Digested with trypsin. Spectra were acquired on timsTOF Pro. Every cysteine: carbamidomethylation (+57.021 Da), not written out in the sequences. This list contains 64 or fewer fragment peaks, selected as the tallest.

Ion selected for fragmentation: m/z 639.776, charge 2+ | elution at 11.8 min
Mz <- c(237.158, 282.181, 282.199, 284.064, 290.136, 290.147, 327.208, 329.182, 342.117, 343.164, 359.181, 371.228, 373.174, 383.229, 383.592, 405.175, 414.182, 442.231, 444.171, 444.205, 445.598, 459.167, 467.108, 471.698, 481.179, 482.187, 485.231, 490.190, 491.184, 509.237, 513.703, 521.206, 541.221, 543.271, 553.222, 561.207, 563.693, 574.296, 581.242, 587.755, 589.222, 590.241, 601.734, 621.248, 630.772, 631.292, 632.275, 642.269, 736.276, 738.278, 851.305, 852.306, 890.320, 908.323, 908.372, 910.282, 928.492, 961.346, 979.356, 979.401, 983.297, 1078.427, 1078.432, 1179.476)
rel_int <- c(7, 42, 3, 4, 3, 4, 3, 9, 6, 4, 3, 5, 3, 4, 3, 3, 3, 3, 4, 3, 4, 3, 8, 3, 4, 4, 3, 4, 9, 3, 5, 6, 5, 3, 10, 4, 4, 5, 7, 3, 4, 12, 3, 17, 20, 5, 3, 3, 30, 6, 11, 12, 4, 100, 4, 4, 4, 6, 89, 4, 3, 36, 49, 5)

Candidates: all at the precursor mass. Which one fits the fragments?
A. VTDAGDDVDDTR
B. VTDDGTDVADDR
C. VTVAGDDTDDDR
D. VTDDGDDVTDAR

VTVAGDDTDDDR, option C. How many b and y ions match? 4 for A, 5 for B, 13 for C and 3 for D.

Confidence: firm
Peak assignments: y2 +DR at 290.147, y3 +D at 405.175, y5 +TD at 621.248, y6 +D at 736.276, y7 +D at 851.305, y8 +G at 908.323, y9 +A at 979.356, y9++ at 490.190, y10 +V at 1078.427, y11 +T at 1179.476, y11++ at 590.241, b4 at 371.228, b6 +GD at 543.271, y8-H2O at 890.320, y9-H2O at 961.346, y9-H2O++ at 481.179, y11-H2O++ at 581.242, b3-H2O at 282.181, prec-H2O++ at 630.772, TVAG internal at 329.182, VAGD internal at 343.164